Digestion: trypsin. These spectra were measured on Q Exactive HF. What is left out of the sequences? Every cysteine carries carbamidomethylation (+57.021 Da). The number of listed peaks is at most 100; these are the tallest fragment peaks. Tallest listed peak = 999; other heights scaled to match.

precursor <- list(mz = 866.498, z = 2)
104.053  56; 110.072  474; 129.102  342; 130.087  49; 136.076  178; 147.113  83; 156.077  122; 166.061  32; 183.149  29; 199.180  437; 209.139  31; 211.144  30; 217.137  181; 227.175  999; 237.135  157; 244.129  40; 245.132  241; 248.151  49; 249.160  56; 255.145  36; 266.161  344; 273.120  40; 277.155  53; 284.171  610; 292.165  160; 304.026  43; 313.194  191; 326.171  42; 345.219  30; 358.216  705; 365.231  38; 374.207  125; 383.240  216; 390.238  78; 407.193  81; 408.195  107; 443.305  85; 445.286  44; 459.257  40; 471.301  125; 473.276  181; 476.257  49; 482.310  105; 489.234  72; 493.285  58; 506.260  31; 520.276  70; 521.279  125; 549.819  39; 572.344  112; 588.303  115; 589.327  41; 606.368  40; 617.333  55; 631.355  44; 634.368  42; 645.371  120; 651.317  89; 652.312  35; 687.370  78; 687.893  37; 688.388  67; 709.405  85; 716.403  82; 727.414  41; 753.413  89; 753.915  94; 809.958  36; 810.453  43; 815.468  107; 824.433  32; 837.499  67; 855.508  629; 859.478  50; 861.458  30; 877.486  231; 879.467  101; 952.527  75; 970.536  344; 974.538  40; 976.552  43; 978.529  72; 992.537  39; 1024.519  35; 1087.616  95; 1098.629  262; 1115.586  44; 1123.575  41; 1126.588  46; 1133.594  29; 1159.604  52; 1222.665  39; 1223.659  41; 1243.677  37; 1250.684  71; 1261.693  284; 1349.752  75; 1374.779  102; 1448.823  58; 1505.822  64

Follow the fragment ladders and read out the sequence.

The precursor ion (m/z 866.498, charge 2+) has a neutral mass of 1730.981 Da.

y series, read from the C-terminus, starting from water plus a proton (19.018):
y1 147.113: +128.095 = K
y2 284.171: +137.058 = H
y3 383.240: +99.069 = V
y4 482.310: +99.070 = V
y5 645.371: +163.061 = Y
y7 855.508: +210.137 = possibly L/I + P (order not shown)
y8 970.536: +115.028 = D
y9 1098.629: +128.093 = K
y10 1261.693: +163.064 = Y
y11 1374.779: +113.086 = L/I
y12 1505.822: +131.043 = M
Beyond the last y ion, up to the whole peptide (MH+): 226.17 = possibly L/I + L/I

b ladder from the N-terminus, baseline proton = 1.007:
b2 227.175: +226.168 = possibly L/I + L/I
b3 358.216: +131.041 = M
b4 471.301: +113.085 = L/I
b5 634.368: +163.067 = Y
b7 877.486: +243.118 = possibly D + K, or G + W, or R + S (order not shown)
b8 974.538: +97.052 = P
b9 1087.616: +113.078 = L/I
b10 1250.684: +163.068 = Y
b11 1349.752: +99.068 = V
b12 1448.823: +99.071 = V
Subtract the last b ion from the whole peptide (MH+, less water): 265.16 = possibly H + K (order not shown)

Sequence with mass gaps: [226.168 Da]MLYKDPLYVVHK. Read L as L or I.

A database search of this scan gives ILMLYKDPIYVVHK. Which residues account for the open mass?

226.168 = IL (calculated 226.168)
Calculated mass 1730.979 Da; observed 1730.981 Da.

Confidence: 0.99
Annotated peaks:
227.175  b2
358.216  b3
855.508  y7
284.171  y2
110.072  immonium H
199.180  a2
970.536  y8
266.161  y2-H2O
129.102  y1-H2O
1261.693  y10
1098.629  y9
245.132  int(LM)
877.486  b7
383.240  y3
217.137  int(LM-CO)
473.276  int(PIYV)
136.076  immonium Y
292.165  int(YK)
237.135  int(VH)
521.279  int(LMLY)
471.301  b4
374.207  int(PIY)
645.371  y5
572.344  int(PIYVV)
408.195  int(MLY)
482.310  y4
1374.779  y11
1087.616  b9
753.915  y12^2 iso1
753.413  y12^2
443.305  a4
709.405  int(PIYVVH)
147.113  y1
716.403  b12-NH3^2
407.193  int(YKD)
1349.752  b11
952.527  y8-H2O
489.234  int(DPIY)
1250.684  b10
520.276  int(LYKD)
1505.822  y12
1448.823  b12
104.053  immonium M
249.160  int(LY-CO)
617.333  b10-NH3^2
277.155  int(LY)
859.478  b7-H2O
130.087  y1-NH3
631.355  y10^2
810.453  y13^2 iso1
326.171  int(DPI)
634.368  b5
606.368  a5
244.129  int(KD)
974.538  b8
549.819  y9^2
365.231  y3-H2O
687.893  y11^2
1243.677  y10-H2O
809.958  y13^2
209.139  int(VH-CO)
211.144  int(PI)
183.149  int(PI-CO)